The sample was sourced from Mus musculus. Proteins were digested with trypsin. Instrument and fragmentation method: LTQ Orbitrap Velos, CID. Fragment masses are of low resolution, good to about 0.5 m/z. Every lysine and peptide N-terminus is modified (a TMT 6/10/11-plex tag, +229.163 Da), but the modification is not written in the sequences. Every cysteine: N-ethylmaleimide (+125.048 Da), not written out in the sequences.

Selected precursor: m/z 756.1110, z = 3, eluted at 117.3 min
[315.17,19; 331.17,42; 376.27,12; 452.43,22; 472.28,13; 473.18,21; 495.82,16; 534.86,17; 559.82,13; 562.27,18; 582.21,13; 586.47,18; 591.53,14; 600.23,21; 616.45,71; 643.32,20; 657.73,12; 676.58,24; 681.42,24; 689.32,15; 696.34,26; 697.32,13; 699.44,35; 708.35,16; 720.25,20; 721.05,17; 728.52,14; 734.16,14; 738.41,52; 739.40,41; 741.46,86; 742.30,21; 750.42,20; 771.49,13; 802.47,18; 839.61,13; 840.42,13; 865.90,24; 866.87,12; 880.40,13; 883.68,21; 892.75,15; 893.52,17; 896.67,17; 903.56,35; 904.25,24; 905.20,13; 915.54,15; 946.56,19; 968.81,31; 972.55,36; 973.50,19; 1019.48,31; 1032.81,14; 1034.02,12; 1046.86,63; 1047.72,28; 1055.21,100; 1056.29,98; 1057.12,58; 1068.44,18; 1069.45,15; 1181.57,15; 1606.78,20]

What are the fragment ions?
1068.44: y6; 1181.57: y7 +L; 676.58: y9 2+ +GI; 840.42: y12 2+ +TLL; 883.68: y13 2+ +S; 968.81: y15 2+ +GL; 331.17: b1 +T; 689.32: b5; 802.47: b6 +L; 915.54: b7 +L; 972.55: b8 +G; 600.23: b10 2+ +IL; 681.42: b11 2+ +Y; 1046.86: b15 2+; 643.32: y3-H2O; 473.18: a3; 750.42: precursor-H2O 3+; 973.50: b8 13C; 1069.45: y6 13C

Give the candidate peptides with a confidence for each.
TGLSTLLGILYEDKER, probability 0.99

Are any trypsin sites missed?
Missed cleavage count: 1; located after K14.

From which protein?
Protein unc-93 homolog B1 (Unc93b1, Q8VCW4), residues 451 to 466.